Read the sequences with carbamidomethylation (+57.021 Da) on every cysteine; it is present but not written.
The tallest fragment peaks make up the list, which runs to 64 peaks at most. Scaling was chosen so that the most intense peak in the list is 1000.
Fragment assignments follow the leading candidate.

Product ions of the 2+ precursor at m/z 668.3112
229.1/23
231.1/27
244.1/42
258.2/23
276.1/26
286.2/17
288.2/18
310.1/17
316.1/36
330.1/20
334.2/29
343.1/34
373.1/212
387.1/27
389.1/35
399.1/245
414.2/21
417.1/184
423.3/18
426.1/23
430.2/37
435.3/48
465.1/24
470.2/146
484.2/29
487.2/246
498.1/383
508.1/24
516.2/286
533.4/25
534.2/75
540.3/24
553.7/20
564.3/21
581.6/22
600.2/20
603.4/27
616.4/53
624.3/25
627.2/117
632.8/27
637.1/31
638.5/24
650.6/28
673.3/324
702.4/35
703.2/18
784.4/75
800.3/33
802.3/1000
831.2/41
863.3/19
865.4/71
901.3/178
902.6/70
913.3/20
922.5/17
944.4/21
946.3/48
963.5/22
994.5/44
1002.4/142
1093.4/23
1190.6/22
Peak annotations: y2-H2O+ 258.2, y2+ 276.1, b3-H2O+ 316.1, y3+ 373.1, b4-H2O+ 417.1, y4-NH3+ 470.2, y4+ 487.2, b5-H2O+ 516.2, b5+ 534.2, y6+ 673.3, b7-H2O+ 702.4, b7-H2O+ M+1 703.2, y7-H2O+ 784.4, y7+ 802.3, b8-H2O+ 831.2, y8+ 901.3, b9-NH3+ 946.3, b9+ 963.5, y9+ 1002.4
Top candidate: EGFTVEGENPEK (very strong)
Formula: C57H86N14O23
Precursor error: +6.6 ppm
Matched intensity: 62%
Residues whose order the peaks leave open: E1-F3, G7-E8, E11-K12

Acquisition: Organism: Leishmania donovani. Recorded for this sample: strain: HU3; material: promastigote cells; time: mid-logarithmic growth phase; medium: RPMI with 10% fetal bovine serum and hemin. Cleaved with trypsin. Instrument used: LTQ Orbitrap Velos. The fragment scans are low resolution (about ±0.5 m/z).